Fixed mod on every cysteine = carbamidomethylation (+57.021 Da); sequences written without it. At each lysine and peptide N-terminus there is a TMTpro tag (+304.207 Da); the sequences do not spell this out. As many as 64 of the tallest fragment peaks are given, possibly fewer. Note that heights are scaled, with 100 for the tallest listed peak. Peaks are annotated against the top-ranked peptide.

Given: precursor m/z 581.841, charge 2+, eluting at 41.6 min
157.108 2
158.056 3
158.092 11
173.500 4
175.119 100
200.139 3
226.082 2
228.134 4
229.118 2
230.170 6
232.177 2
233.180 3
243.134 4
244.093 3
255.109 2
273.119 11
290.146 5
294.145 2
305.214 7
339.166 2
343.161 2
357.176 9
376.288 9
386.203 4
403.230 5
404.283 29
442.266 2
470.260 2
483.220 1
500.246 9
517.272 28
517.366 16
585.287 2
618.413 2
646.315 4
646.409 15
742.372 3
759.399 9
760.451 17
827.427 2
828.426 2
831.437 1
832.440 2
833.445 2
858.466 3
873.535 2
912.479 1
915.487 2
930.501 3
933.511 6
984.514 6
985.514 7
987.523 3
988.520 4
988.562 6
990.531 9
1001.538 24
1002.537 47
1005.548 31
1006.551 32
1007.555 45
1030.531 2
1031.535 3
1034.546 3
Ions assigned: 175.119: y1 | 290.146: y2 | 403.230: y3 | 517.272: y4 | 646.315: y5 | 759.399: y6 | 404.283: b1 | 517.366: b2 | 646.409: b3 | 760.451: b4 | 873.535: b5 | 988.562: b6 | 157.108: y1-H2O | 158.092: y1-NH3 | 273.119: y2-NH3 | 386.203: y3-NH3 | 500.246: y4-NH3 | 742.372: y6-NH3 | 376.288: a1 | 618.413: a3 | 200.139: internal NL-CO | 226.082: internal EN-H2O | 228.134: internal NL | 229.118: internal LD | 243.134: internal LE | 244.093: internal EN | 339.166: internal LEN-H2O | 343.161: internal NLD | 357.176: internal LEN | 470.260: internal LENL | 305.214: cleaved tag
Peptide candidates:
* VLENLDR	0.99
Modifications: only the fixed ones
Calculated monoisotopic mass: 1161.6678 Da
Share of listed intensity explained: 55%
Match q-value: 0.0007
Protein match: Bri3 binding protein (Bri3bp, Q5U3Z5)
Position in protein: 243-249
Species: Rattus norvegicus
Order taken from the database: none

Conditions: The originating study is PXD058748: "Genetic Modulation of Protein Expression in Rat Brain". Sample source (organism): Rattus norvegicus. Experimental condition: material: whole brain. Proteolytic enzyme: trypsin. MS/MS on Orbitrap Fusion, fragmentation by HCD.